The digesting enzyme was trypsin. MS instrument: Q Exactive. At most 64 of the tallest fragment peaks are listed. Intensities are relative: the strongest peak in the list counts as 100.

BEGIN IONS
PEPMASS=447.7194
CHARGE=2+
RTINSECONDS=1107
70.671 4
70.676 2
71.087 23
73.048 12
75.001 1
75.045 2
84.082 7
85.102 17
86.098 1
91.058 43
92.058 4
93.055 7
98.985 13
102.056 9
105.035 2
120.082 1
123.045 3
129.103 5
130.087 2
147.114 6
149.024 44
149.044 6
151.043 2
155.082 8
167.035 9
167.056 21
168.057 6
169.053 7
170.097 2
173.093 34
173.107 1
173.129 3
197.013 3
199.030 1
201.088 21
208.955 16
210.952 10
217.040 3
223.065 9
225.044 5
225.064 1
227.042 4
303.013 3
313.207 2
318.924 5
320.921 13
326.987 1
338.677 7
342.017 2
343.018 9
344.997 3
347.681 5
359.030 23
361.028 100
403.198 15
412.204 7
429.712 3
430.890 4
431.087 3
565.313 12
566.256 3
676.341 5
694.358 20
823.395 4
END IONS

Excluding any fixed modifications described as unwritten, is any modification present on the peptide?
No modification to report.

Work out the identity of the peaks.
173.093 = a2, 201.088 = b2, 694.358 = y5, 403.198 = y6-H2O²⁺, 565.313 = y4, 102.056 = imm. E, 84.082 = imm. K-NH3, 412.204 = y6²⁺, 338.677 = y5-H2O²⁺, 147.114 = y1, 347.681 = y5²⁺, 676.341 = y5-H2O, 129.103 = y1-H2O, 823.395 = y6, 130.087 = y1-NH3, 120.082 = imm. F

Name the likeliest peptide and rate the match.
AEEFRDK
Match confidence: 95%

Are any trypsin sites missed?
Yes, 1: after R5.

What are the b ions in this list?
b2.